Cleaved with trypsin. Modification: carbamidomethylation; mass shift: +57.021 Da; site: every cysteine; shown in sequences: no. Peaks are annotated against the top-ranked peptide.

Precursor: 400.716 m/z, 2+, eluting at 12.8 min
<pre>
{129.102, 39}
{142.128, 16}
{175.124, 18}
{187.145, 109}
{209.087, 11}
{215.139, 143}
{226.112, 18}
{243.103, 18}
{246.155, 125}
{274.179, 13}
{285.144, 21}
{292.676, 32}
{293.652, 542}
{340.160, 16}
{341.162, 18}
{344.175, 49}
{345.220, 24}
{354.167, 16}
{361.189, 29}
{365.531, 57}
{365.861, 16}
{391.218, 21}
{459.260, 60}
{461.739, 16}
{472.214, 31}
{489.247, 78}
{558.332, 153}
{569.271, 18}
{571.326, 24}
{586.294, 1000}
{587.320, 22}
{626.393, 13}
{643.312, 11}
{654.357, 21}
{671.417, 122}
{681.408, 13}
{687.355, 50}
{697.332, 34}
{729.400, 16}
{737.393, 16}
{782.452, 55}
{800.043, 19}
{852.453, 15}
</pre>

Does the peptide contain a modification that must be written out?
No reportable modification.

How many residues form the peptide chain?
7 residues long.

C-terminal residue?
Residue: arginine (R).

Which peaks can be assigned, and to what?
187.145  a2
215.139  b2
246.155  y2
293.652  y5^2
344.175  y6^2
361.189  y3
472.214  y4-17
489.247  y4
569.271  y5-17
586.294  y5
687.355  y6

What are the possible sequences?
ITPQDAR - almost certain

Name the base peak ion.
mz=586.294; ion=y5; description=the last 5 residues (PQDAR), charge 1+

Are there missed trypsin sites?
No, none.

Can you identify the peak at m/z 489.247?
The peak at m/z 489.247 belongs to y4, i.e. the last 4 residues (QDAR), charge 1+.